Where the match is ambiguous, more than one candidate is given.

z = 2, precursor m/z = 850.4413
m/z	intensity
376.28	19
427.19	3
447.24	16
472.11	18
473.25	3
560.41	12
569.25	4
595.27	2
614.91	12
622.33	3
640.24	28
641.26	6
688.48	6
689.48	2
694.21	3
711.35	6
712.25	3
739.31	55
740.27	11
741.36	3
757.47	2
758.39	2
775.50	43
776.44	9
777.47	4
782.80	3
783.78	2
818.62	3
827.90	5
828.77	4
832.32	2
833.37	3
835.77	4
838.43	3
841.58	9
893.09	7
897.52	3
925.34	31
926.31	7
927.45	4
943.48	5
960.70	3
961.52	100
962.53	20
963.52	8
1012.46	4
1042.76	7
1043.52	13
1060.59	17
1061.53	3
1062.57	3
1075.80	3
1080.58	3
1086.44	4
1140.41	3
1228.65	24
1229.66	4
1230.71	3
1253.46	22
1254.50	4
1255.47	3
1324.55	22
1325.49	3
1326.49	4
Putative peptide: C(+125.05)NEPAVWSQLAK(+229.16) [0.99]
Modified residues: N-ethylmaleimide on C1 and a TMT 6/10/11-plex tag on K12 | Elemental formula: C73[13C]4H119N18[15N]O22S | Matched intensity: 83% | Backbone bonds with an ion: 9 of 11 | Precursor neutral mass: 1698.868 Da
What each peak is:
376.28	y1
447.24	y2
560.41	y3
688.48	y4
775.50	y5
961.52	y6
1060.59	y7
1228.65	y9
614.91	y9++
472.11	b3
569.25	b4
640.24	b5
739.31	b6
925.34	b7
1012.46	b8
1140.41	b9
1253.46	b10
1324.55	b11
757.47	y5-H2O
943.48	y6-H2O
1043.52	y7-NH3
622.33	b5-H2O
841.58	precursor-H2O++
473.25	b3 isotope
641.26	b5 isotope
689.48	y4 isotope
740.27	b6 isotope
776.44	y5 isotope
926.31	b7 isotope
962.53	y6 isotope
1061.53	y7 isotope
1229.66	y9 isotope
1254.50	b10 isotope
1325.49	b11 isotope

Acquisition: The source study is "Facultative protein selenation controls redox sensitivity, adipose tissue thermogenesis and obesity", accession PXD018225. The biological material was derived from Mus musculus. Protein cleavage by trypsin. MS instrument: LTQ Orbitrap Velos | fragmentation: CID. The fragment scans are low resolution (about ±0.5 m/z).